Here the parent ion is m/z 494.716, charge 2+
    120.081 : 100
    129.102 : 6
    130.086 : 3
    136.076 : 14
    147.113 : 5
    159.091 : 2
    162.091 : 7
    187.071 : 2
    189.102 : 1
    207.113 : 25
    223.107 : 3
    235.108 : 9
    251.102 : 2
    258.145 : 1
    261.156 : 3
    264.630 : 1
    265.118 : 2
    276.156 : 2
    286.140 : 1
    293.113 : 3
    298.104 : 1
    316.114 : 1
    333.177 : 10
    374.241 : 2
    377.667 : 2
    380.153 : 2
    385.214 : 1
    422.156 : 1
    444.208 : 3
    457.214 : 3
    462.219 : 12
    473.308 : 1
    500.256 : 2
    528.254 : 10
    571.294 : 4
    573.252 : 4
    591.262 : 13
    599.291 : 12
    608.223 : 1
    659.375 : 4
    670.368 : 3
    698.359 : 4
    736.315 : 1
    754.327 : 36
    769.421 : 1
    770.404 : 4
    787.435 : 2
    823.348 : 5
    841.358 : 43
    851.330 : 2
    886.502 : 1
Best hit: FSYEEGEK
Reliability: 99%
Bond coverage: 7 of 7
Species: Aspergillus oryzae
Residues whose order the peaks leave open: none
Fragment assignments:
147.113: y1
276.156: y2
333.177: y3
462.219: y4
591.262: y5
754.327: y6
377.667: y6++
841.358: y7
235.108: b2
129.102: y1-H2O
130.086: y1-NH3
258.145: y2-H2O
444.208: y4-H2O
573.252: y5-H2O
736.315: y6-H2O
823.348: y7-H2O
207.113: a2
187.071: int EG
223.107: int SY-CO
251.102: int SY
265.118: int YE-CO
293.113: int YE
298.104: int EEG-H2O
316.114: int EEG
422.156: int YEE
120.081: imm F
136.076: imm Y
Probably mixed in: RDANAAVQGEVLNK, 3+, precursor 495.60. Ions: y2 261.156, y3 374.241, b4 457.214, y4 473.308, b5 528.254, b6 599.291, y6 659.375, b7 698.359, y7 787.435, y8 886.502

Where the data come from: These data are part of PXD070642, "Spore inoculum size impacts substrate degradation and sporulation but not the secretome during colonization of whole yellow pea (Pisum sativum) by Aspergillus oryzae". The study covers Lathyrus oleraceus and Aspergillus oryzae RIB40. The sample: material: aqueous extract of colonized pea; time: 7 days; medium: whole yellow pea (solid-state fermentation). For digestion, trypsin was used. These spectra were measured on Orbitrap Exploris 480.